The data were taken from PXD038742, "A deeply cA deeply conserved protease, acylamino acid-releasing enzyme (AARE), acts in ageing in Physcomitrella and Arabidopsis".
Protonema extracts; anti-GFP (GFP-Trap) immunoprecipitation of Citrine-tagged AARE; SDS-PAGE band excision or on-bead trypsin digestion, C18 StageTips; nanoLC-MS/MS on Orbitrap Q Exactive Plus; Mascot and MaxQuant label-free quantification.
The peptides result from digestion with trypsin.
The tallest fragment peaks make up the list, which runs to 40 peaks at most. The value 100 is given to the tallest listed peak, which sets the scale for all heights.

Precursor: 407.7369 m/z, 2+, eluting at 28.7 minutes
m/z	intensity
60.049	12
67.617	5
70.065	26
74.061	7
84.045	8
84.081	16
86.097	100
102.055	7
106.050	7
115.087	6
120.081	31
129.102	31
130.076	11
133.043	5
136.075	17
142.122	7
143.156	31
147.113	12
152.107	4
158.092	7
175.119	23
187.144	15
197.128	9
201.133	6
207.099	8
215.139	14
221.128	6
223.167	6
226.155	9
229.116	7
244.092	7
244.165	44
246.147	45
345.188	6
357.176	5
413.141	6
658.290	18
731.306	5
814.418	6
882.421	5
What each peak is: P immonium 70.065, T immonium 74.061, Q-NH3 immonium 84.045, K-NH3 immonium 84.081, L/I immonium 86.097, y1-H2O 129.102, y1 147.113, a2 187.144, b2-H2O 197.128, b2 215.139, y2-H2O 226.155, y2 244.165, int IQD 357.176
Candidates, best first: {"LTIQDPK": "possible", "ITIQDPK": "possible"}
These differ only by I and L, which have the same mass.
Precursor neutral mass: 813.459 Da